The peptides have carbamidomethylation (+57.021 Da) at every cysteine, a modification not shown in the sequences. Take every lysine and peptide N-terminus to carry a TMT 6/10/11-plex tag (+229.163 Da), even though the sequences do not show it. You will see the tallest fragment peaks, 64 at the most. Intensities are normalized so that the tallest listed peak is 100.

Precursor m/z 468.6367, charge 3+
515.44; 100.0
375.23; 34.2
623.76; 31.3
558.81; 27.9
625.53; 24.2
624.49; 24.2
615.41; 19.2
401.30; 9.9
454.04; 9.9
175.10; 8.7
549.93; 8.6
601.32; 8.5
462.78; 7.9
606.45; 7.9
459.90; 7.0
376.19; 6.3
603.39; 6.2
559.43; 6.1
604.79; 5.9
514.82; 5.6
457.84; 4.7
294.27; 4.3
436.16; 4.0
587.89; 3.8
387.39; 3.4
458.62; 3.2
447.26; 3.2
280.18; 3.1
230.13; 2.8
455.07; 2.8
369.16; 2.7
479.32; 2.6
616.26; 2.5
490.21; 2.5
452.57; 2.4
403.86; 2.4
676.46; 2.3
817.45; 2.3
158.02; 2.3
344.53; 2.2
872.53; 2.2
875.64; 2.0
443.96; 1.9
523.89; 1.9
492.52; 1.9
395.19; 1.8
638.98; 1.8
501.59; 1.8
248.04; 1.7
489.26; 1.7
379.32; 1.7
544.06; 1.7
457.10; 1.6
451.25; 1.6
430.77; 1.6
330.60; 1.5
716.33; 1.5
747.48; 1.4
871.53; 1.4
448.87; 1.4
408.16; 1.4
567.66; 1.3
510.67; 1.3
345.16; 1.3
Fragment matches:
175.10 → y1
375.23 → y3
490.21 → y4
603.39 → y5
817.45 → y7
401.30 → b3++
457.84 → b4++
515.44 → b5++
558.81 → b6++
615.41 → b7++
549.93 → b6-H2O++
376.19 → y3 isotope
Peptide call: KTLLDSLR - 99%
PTMs: only the fixed ones | Molecular formula: C57[13C]8H116N14[15N]2O17 | Explained intensity: 50% | Protein match: RRP12-like protein (RRP12, Q5JTH9) | Residues: 819-826 | Protein's organism: Homo sapiens | Observed mass: 1402.888 Da

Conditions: Organism of origin: Homo sapiens. Sample details: fraction: 5. The digestion used trypsin. Precursors were fragmented using CID; instrument: Orbitrap Fusion Lumos. Fragment tolerance: 0.5 m/z.